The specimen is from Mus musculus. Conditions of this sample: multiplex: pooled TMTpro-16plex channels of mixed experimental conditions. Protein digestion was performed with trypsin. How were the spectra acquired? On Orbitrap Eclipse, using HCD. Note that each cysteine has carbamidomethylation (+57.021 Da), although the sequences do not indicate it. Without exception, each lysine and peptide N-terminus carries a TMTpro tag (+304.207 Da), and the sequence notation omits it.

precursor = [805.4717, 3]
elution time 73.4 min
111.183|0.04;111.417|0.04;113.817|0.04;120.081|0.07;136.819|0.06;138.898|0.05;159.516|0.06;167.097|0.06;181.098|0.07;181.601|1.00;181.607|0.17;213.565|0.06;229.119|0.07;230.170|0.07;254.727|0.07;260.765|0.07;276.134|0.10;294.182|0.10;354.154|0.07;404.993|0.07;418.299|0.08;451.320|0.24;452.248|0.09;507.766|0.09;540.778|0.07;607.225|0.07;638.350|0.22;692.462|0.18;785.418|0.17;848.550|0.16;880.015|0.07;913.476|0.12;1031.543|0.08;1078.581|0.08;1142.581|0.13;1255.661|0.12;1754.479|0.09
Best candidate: M(ox)SVFQTQLPTLGVGALK
How sure: 99%
Mods: oxidation on M1
Formula: C97[13C]14H186N22[15N]4O30S
Monoisotopic mass: 2413.3900 Da
Precursor mass error: +1.4 ppm
Intensity explained: 36%
Bonds covered: 9 of 16
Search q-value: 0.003
Precursor neutral mass: 2413.393 Da
Residues the ladder does not order: S2-V3, T6-Q7, P9-L11, G12-V13, G14-L16
Fragment annotation:
| m/z | ion |
|---|---|
| 120.081 | Imm-F |
| 451.320 | y1 |
| 452.248 | b1 |
| 638.350 | b3 |
| 692.462 | y4 |
| 785.418 | b4 |
| 848.550 | y6 |
| 913.476 | b5 |
| 1078.581 | b7-64 |
| 1142.581 | b7 |
| 1255.661 | b8 |